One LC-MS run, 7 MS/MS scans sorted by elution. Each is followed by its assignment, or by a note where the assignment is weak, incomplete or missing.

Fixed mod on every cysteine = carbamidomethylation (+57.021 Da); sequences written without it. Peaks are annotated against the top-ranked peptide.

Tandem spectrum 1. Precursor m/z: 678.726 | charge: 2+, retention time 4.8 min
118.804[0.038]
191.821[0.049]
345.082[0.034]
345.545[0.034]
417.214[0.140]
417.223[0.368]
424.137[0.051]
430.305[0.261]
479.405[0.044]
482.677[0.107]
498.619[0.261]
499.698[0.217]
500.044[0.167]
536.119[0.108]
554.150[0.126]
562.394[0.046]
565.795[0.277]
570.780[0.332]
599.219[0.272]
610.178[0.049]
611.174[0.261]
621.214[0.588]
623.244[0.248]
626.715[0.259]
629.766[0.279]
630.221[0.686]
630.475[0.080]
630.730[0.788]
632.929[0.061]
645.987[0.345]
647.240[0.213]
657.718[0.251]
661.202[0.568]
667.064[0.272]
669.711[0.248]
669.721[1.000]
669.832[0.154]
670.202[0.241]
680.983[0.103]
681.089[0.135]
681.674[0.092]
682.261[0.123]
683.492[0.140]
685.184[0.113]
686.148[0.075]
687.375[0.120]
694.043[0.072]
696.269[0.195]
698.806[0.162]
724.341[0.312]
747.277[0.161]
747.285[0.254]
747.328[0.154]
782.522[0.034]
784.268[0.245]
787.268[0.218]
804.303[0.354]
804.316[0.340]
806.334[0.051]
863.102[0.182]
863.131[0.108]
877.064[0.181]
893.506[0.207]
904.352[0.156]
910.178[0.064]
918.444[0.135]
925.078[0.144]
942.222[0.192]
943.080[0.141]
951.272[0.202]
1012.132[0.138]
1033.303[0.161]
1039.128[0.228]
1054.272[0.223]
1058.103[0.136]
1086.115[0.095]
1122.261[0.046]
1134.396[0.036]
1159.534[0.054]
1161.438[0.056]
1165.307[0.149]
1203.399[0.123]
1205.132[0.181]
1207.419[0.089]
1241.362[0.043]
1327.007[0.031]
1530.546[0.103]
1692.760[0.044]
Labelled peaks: 417.223 = y4 | 499.698 = y9²⁺ | 621.214 = y10²⁺ | 669.721 = parent-H2O²⁺ | 747.285 = y6 | 804.303 = y7 | 1054.272 = b9 | 1165.307 = b10-NH3
Candidate peptides: {"DY(ph)GHGSY(ph)GGQR": "confident, 99%"}

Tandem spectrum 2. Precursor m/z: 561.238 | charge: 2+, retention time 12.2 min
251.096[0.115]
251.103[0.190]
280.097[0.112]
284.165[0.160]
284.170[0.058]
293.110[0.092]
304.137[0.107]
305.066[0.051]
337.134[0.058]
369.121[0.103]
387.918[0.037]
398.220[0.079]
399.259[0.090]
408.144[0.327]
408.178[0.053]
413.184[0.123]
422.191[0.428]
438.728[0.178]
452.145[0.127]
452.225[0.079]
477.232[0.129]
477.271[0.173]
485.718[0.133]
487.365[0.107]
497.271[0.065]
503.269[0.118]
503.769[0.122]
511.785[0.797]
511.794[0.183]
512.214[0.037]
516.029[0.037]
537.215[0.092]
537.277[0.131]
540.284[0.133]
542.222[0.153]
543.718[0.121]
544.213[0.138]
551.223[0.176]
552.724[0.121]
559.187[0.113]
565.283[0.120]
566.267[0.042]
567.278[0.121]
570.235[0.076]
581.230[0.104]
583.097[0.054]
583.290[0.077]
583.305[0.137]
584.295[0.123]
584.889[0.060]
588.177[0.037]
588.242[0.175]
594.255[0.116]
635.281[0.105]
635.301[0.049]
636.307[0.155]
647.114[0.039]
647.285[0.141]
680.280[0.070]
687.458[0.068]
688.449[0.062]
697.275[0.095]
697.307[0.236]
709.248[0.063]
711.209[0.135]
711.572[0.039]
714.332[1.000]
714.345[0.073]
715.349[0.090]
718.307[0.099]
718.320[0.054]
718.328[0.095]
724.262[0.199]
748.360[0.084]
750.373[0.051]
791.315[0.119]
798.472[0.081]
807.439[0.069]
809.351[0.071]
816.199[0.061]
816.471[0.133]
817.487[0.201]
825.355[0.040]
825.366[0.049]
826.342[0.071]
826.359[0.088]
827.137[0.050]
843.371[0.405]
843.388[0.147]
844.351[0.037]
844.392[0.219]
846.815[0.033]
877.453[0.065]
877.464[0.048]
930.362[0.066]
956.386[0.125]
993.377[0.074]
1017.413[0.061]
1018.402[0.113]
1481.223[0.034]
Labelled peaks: 251.103 = a2 | 284.170 = y2 | 398.220 = y3 | 408.144 = b3 | 413.184 = y7-H2O²⁺ | 422.191 = y7²⁺ | 452.225 = y4-NH3 | 552.724 = parent-NH3²⁺ | 566.267 = y5-NH3 | 583.290 = y5 | 697.307 = y6-NH3 | 714.332 = y6 | 724.262 = b6 | 825.366 = y7-H2O | 826.359 = y7-NH3 | 843.371 = y7
Candidate peptides: {"DYEMNANHK": "confident, 99%"}
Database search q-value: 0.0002

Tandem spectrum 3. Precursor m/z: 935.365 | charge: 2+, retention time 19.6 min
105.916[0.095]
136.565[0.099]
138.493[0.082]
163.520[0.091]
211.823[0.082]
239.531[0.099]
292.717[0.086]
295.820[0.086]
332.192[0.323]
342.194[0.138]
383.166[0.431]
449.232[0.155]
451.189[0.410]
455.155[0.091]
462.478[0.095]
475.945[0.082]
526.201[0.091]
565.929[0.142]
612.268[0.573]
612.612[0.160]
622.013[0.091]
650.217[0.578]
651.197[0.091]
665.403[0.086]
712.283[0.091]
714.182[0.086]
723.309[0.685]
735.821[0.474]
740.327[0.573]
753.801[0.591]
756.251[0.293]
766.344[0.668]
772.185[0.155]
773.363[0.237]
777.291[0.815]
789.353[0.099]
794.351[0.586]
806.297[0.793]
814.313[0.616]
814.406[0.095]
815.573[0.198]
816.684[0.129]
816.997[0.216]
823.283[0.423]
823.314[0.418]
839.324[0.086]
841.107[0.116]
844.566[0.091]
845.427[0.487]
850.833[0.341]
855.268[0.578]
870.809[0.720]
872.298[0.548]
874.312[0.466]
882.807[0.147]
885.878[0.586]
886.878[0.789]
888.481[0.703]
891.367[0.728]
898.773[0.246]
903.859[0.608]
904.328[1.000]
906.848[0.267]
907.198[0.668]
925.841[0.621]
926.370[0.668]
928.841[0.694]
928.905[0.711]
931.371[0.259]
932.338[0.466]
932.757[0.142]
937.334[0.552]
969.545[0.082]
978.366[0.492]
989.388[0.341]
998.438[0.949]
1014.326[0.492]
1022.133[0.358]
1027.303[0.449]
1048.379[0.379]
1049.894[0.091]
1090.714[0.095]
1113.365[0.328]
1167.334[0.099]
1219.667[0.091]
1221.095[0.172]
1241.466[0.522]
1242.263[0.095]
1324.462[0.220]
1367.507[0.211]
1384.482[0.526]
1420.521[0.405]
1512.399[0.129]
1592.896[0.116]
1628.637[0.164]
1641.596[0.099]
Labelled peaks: 451.189 = y3 | 723.309 = y6 | 777.291 = y13-NH3²⁺ | 794.351 = y7 | 814.313 = y14²⁺ | 855.268 = b8-NH3 | 872.298 = b8 | 906.848 = y16²⁺ | 926.370 = parent-H2O²⁺ | 998.438 = y9 | 1241.466 = y10
Candidate peptides: {"GNAGQSNY(ph)GFANSAM(ox)ER": "fairly confident, 90%"}
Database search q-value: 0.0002

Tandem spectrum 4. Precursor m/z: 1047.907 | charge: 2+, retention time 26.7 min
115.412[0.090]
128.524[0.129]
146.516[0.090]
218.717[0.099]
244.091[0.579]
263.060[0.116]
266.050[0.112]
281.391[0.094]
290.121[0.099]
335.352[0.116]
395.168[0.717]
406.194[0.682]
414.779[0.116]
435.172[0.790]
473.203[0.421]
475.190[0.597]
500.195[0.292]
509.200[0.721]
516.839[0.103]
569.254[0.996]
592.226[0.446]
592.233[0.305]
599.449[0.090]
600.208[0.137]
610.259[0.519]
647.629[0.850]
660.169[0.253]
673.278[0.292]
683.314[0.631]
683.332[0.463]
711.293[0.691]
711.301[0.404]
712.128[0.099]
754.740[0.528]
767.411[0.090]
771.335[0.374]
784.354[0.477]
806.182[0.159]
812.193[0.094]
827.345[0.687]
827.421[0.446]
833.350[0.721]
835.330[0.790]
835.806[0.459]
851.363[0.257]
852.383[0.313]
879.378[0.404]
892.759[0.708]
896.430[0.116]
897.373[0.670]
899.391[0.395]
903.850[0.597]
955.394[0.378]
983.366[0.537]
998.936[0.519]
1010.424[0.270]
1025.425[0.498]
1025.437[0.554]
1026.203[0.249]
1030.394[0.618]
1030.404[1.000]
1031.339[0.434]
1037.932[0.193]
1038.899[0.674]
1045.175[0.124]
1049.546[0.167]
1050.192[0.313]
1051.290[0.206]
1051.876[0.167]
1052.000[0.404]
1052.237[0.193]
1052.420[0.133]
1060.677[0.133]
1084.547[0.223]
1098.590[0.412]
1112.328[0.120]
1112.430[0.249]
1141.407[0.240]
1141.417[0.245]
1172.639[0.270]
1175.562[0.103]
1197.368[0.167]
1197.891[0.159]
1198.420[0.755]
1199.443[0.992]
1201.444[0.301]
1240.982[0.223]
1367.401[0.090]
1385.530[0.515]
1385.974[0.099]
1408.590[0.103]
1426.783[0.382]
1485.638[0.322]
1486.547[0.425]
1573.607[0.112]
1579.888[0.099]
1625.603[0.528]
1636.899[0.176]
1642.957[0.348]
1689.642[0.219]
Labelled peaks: 406.194 = y4 | 509.200 = b6 | 569.254 = y5 | 592.233 = b7-H2O | 711.293 = b8 | 827.345 = y8 | 879.378 = b9-H2O | 897.373 = b9 | 903.850 = y16²⁺ | 998.936 = parent-H3PO4²⁺ | 1025.437 = b11 | 1038.899 = parent-H2O²⁺ | 1141.417 = y10 | 1198.420 = y11 | 1625.603 = y15-H2O | 1689.642 = b16
Candidate peptides: {"SGGSYGTTWGAY(ph)GSNYSGDK": "fairly confident, 90%"}
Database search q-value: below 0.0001

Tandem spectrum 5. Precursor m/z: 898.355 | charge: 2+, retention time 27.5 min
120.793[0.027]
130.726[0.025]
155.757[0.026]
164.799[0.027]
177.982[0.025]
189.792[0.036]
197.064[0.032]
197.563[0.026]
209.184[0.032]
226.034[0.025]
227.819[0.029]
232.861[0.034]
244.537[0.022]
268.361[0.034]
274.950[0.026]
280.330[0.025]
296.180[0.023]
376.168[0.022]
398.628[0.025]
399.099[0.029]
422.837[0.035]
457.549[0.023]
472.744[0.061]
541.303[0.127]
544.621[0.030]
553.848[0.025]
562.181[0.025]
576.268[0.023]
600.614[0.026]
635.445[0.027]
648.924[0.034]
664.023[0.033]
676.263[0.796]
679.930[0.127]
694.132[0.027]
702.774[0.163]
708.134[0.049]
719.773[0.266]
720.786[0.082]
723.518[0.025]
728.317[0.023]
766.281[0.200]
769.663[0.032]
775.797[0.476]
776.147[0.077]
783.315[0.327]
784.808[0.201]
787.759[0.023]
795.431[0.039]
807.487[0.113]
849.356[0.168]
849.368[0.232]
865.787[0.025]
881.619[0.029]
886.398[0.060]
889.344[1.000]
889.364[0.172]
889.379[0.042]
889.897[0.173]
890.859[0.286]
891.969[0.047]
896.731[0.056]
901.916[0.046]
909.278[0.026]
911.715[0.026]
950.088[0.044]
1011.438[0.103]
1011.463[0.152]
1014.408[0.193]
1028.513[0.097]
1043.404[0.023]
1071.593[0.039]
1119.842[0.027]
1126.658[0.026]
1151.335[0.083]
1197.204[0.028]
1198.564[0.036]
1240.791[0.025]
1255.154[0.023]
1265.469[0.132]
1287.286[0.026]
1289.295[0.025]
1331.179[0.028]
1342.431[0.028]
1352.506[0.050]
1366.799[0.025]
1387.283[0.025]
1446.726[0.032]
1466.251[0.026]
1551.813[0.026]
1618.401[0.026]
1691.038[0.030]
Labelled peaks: 676.263 = y9²⁺ | 719.773 = y10²⁺ | 766.281 = y5-NH3 | 783.315 = y5 | 849.368 = parent-H3PO4²⁺ | 889.344 = parent-H2O²⁺ | 1011.438 = y7 | 1265.469 = b10
Candidate peptides: {"EVESPY(ph)EVHDY(ph)IR": "leaning, 80%"}

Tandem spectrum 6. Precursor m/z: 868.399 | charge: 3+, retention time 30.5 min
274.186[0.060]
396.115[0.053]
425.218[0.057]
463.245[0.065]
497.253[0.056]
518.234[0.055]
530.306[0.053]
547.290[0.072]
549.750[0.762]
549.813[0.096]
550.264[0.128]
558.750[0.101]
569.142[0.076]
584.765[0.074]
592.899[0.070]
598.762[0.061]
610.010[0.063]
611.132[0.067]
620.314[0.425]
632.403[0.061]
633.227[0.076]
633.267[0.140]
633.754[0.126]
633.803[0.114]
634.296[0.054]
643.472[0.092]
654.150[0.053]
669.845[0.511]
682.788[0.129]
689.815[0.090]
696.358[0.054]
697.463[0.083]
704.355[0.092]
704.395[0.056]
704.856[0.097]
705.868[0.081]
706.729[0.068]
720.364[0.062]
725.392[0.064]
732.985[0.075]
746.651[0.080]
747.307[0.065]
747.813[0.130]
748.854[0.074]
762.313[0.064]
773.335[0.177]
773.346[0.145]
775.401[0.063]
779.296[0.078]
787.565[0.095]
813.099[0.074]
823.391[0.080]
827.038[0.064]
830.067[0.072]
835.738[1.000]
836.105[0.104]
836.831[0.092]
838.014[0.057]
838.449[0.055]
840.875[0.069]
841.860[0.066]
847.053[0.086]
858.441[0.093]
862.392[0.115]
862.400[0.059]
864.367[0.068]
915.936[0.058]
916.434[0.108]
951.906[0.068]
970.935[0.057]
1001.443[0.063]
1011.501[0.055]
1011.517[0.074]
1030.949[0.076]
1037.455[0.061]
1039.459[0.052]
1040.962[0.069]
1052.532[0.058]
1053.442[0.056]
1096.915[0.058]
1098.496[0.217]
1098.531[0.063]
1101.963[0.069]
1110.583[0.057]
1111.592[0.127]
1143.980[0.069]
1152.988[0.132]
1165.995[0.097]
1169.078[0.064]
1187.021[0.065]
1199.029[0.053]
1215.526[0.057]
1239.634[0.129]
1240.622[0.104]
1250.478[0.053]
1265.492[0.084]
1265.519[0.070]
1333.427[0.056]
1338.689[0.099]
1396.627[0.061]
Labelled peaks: 274.186 = y2 | 396.115 = int. EVS(ph) | 497.253 = b10-H2O²⁺ | 530.306 = y4 | 547.290 = b11-NH3²⁺ | 549.750 = y8²⁺ | 620.314 = b12²⁺ | 633.803 = y10-H3PO4²⁺ | 669.845 = b13²⁺ | 682.788 = y10²⁺ | 704.355 = b14-H3PO4²⁺ | 704.856 = b14-H3PO4²⁺ isotope | 747.307 = y11²⁺ | 773.335 = y5 | 835.738 = parent-H3PO4³⁺ | 862.392 = parent-H2O³⁺ | 915.936 = b17²⁺ | 916.434 = b17²⁺ isotope | 1001.443 = y7 | 1011.517 = b10 | 1030.949 = y17-H2O²⁺ | 1037.455 = b18²⁺ | 1098.496 = y8 | 1110.583 = b11 | 1143.980 = y19-H2O²⁺ | 1152.988 = y19²⁺ | 1239.634 = b12 | 1265.492 = y9 | 1338.689 = b13
Candidate peptides: {"AVKPEPTNSSVEVS(ph)PDIY(ph)QQVR": "fairly confident, 90%"}
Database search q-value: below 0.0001

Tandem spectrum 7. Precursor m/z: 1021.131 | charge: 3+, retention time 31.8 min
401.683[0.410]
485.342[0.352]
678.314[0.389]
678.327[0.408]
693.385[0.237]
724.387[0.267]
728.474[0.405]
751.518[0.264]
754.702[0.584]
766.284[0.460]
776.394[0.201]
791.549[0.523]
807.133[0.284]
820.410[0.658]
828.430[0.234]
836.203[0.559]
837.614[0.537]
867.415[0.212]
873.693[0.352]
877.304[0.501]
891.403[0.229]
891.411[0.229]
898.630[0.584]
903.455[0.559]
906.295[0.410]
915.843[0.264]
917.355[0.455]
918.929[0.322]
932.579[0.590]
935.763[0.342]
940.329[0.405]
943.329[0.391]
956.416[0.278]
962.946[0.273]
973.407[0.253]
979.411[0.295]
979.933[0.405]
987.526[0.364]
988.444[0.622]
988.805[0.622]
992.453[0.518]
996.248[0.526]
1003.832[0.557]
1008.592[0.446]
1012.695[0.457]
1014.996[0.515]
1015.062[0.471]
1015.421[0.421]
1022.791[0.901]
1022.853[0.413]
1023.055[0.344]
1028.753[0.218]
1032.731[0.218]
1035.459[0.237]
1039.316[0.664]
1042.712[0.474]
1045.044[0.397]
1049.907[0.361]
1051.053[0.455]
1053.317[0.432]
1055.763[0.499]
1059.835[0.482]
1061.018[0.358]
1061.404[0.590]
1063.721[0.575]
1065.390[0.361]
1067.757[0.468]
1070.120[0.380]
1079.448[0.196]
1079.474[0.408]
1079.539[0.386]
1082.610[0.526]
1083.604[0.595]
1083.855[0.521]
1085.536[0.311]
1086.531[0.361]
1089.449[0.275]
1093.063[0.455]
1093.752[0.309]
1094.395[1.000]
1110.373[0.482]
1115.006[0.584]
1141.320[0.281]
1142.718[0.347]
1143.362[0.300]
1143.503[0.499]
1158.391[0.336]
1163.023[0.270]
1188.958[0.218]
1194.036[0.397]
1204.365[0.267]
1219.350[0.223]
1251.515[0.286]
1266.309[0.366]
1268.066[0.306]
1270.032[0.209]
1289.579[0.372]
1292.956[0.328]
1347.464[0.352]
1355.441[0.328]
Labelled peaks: 485.342 = y4 | 776.394 = b7 | 891.411 = b8 | 992.453 = b9 | 1035.459 = y20²⁺ | 1079.474 = b10 | 1143.503 = y22²⁺
Candidate peptides: {"VVDESFVDTSPTGPSSADATTS(ph)SEELPKK": "doubtful, 15%", "VVDESFVDTSPTGPSSADATTSS(ph)EELPKK": "doubtful, 15%", "VVDESFVDTSPTGPSSADAT(ph)TSSEELPKK": "doubtful, 10%", "VVDESFVDTSPTGPSSADATT(ph)SSEELPKK": "doubtful, 10%"}
The fragments leave the site open.

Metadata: Biological source: Homo sapiens. Experimental condition: strain: HEK293T; material: cell lysate; extract: TiO2 phosphopeptide enrichment. Enzyme: trypsin.